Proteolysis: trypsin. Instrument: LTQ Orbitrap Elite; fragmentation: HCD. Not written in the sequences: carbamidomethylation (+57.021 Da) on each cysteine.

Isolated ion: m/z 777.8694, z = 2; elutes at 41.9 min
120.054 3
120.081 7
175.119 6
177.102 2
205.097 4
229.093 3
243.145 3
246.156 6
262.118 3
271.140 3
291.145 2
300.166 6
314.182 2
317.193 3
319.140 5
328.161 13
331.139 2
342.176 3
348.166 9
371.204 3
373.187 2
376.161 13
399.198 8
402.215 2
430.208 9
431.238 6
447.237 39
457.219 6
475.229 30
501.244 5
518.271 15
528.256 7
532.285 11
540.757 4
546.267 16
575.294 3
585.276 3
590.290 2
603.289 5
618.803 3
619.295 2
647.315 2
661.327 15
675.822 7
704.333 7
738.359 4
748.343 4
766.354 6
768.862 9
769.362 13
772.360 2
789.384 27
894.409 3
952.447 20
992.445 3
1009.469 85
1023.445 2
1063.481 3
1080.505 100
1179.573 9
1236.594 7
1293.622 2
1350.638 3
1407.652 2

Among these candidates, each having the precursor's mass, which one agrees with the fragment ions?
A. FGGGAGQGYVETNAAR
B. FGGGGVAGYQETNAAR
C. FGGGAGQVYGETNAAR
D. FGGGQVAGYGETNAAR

B, which is FGGGGVAGYQETNAAR.

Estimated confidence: firm
Ions assigned: imm. F (120.081), y1+ (175.119), a2+ (177.102), b2+ (205.097), int(GGGG) (229.093), y2+ (246.156), b3+ (262.118), int(GGGV) (271.140), a4+ (291.145), y3-NH3+ (300.166), y3+ (317.193), b4+ (319.140), a5+ (348.166), b5+ (376.161), y4+ (431.238), a6+ (447.237), b6-H2O+ (457.219), b6+ (475.229), a7+ (518.271), b7-H2O+ (528.256), y5+ (532.285), y10++ (540.757), b7+ (546.267), a8+ (575.294), b8-H2O+ (585.276), y11++ (590.290), b8+ (603.289), y12++ (618.803), y13++ (647.315), y6+ (661.327), y14++ (675.822), y15++ (704.333), a9+ (738.359), b9-H2O+ (748.343), b9+ (766.354), prec-H2O++ (768.862), prec-NH3++ (769.362), y7-NH3+ (772.360), y7+ (789.384), b10+ (894.409), y8+ (952.447), y9-NH3+ (992.445), y9+ (1009.469), b11+ (1023.445), y10-NH3+ (1063.481), y10+ (1080.505), y11+ (1179.573), y12+ (1236.594), y13+ (1293.622), y14+ (1350.638), y15+ (1407.652)